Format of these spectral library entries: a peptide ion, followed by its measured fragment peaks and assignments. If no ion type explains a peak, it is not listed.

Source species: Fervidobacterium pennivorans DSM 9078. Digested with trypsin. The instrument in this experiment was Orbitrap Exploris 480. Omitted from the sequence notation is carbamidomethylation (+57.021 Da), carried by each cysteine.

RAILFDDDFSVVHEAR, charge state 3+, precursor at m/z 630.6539
m=120.081 i=999 "Imm-F"; m=175.119 i=214 "y1"; m=246.156 i=261 "y2";
m=256.632 i=204 "y4^2"; m=306.166 i=106 "y5^2"; m=341.228 i=89 "b3";
m=375.199 i=138 "y3"; m=454.314 i=190 "b4"; m=512.257 i=421 "y4";
m=601.381 i=114 "b5"; m=611.325 i=419 "y5"; m=710.394 i=198 "y6";
m=716.410 i=135 "b6"; m=797.425 i=357 "y7"; m=831.437 i=171 "b7";
m=946.462 i=694 "b8"; m=1093.528 i=80 "b9"; m=1162.552 i=154 "b10-H2O";
m=1180.560 i=131 "b10"
Certainty: 0.99

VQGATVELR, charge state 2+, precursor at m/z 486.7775
m=158.092 i=136 "y1-NH3"; m=175.119 i=589 "y1"; m=211.107 i=155 "b2-NH3";
m=228.134 i=158 "b2"; m=271.177 i=139 "y2-NH3"; m=285.156 i=82 "b3";
m=288.203 i=260 "y2"; m=399.230 i=92 "y3-H2O"; m=417.250 i=141 "y3";
m=428.237 i=188 "y8-H2O^2"; m=617.357 i=159 "y5"; m=745.419 i=999 "y7";
m=856.452 i=191 "y8-NH3"; m=873.481 i=111 "y8"
Certainty: 0.99

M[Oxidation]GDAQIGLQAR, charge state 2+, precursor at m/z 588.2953
m=129.113 i=26 "Imm-R"; m=157.108 i=48 "y1-H2O"; m=158.092 i=161 "y1-NH3";
m=175.119 i=999 "y1"; m=205.064 i=49 "b2"; m=244.092 i=32 "internal GDA";
m=246.154 i=19 "y2"; m=256.092 i=27 "b3-CH4SO"; m=315.130 i=710 "internal DAQ";
m=320.089 i=52 "b3"; m=391.126 i=20 "b4"; m=455.190 i=33 "b5-CH4SO";
m=544.319 i=176 "y5"; m=657.409 i=101 "y6"; m=785.461 i=55 "y7";
m=856.506 i=81 "y8"; m=971.522 i=22 "y9"; m=1028.547 i=23 "y10"
Certainty: 0.99

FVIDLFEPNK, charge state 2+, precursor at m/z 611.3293
m=120.081 i=950 "Imm-F"; m=129.102 i=157 "y1-H2O"; m=130.086 i=21 "y1-NH3";
m=147.112 i=47 "y1"; m=201.123 i=58 "internal ID-CO"; m=212.103 i=108 "internal PN";
m=219.149 i=999 "a2"; m=229.118 i=73 "internal ID"; m=244.129 i=28 "y2-NH3";
m=247.144 i=407 "b2"; m=261.157 i=79 "y2"; m=277.118 i=61 "internal FE";
m=328.185 i=22 "internal VID"; m=340.198 i=53 "y3-H2O"; m=341.181 i=89 "y3-NH3";
m=342.203 i=50 "internal IDL"; m=358.208 i=749 "y3"; m=376.184 i=57 "internal DLF";
m=390.202 i=16 "internal LFE"; m=469.240 i=141 "y4-H2O"; m=475.254 i=44 "b4";
m=487.250 i=79 "y4"; m=489.268 i=28 "internal IDLF"; m=505.232 i=48 "internal DLFE";
m=634.314 i=109 "y5"; m=747.402 i=165 "y6"; m=862.430 i=291 "y7";
m=957.502 i=17 "y8-H2O"; m=975.512 i=395 "y8"; m=1074.573 i=38 "y9"
Certainty: 0.99

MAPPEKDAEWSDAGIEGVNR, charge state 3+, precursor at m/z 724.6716
m=159.091 i=688 "Imm-W"; m=175.090 i=369 "a2"; m=175.119 i=248 "y1";
m=203.084 i=173 "b2"; m=243.134 i=266 "internal IE"; m=244.130 i=566 "internal KD";
m=445.251 i=631 "y4"; m=574.295 i=999 "y5"; m=687.377 i=227 "y6";
m=744.400 i=858 "y7"; m=815.435 i=455 "y8"; m=930.460 i=343 "y9";
m=936.947 i=114 "y17^2"; m=969.427 i=137 "b9"; m=985.455 i=329 "y18^2";
m=1017.495 i=343 "y10"; m=1155.496 i=110 "b10"; m=1203.577 i=92 "y11"
Certainty: 0.99

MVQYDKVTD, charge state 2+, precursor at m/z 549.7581
m=134.044 i=97 "y1"; m=136.075 i=112 "Imm-Y"; m=201.122 i=29 "internal VT";
m=203.121 i=999 "a2"; m=217.080 i=32 "y2-H2O"; m=228.133 i=80 "internal VQ";
m=231.115 i=178 "b2"; m=235.090 i=142 "y2"; m=244.129 i=109 "internal DK";
m=264.134 i=37 "internal QY-CO"; m=292.128 i=26 "internal QY"; m=343.197 i=43 "internal DKV";
m=359.174 i=72 "b3"; m=407.191 i=45 "internal YDK"; m=425.699 i=112 "y7-H2O^2";
m=444.246 i=23 "y4-H2O"; m=462.255 i=60 "y4"; m=506.260 i=148 "internal YDKV";
m=535.249 i=43 "internal QYDK"; m=577.282 i=77 "y5"; m=740.343 i=104 "y6";
m=850.392 i=72 "y7-H2O"; m=851.380 i=132 "y7-NH3"; m=864.421 i=25 "b7";
m=868.400 i=62 "y7"; m=967.463 i=22 "y8"
Certainty: 0.99